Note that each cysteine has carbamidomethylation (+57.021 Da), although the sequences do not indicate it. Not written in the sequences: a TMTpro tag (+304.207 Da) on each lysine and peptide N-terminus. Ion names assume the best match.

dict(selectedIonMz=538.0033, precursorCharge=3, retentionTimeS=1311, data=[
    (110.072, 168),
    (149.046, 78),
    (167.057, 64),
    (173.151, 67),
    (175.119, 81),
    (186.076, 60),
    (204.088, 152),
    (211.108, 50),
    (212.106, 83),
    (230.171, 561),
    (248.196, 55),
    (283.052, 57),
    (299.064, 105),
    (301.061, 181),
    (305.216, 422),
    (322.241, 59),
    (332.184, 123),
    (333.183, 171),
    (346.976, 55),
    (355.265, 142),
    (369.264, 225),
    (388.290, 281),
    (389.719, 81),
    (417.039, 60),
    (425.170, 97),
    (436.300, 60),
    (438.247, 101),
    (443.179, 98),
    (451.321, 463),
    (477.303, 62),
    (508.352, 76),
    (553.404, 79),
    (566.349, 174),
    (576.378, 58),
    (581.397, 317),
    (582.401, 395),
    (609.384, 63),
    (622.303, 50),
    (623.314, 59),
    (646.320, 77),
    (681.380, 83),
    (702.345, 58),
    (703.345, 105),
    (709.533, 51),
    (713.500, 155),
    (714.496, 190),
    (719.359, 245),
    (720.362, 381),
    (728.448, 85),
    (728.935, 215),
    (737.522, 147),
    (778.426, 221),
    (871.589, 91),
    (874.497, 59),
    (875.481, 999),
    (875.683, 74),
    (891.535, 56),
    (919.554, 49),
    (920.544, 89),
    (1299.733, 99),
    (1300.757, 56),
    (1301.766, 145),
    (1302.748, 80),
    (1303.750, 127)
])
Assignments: 875.481: y7, 305.216: tag ion, 369.264: b1++, 778.426: y6, 333.183: y5++, 110.072: Imm-H, 737.522: b1, 438.247: y7++, 389.719: y6++, 175.119: y1, 709.533: a1
Possible sequences:
  KPLQQHPR (prob. 70%)
Neutral mass: 1610.988 Da

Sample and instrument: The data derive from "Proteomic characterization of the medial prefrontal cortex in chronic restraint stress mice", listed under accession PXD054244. Species: Mus musculus. Conditions of this sample: material: medial prefrontal cortex. For digestion, trypsin was used. Instrument | Orbitrap Fusion Lumos.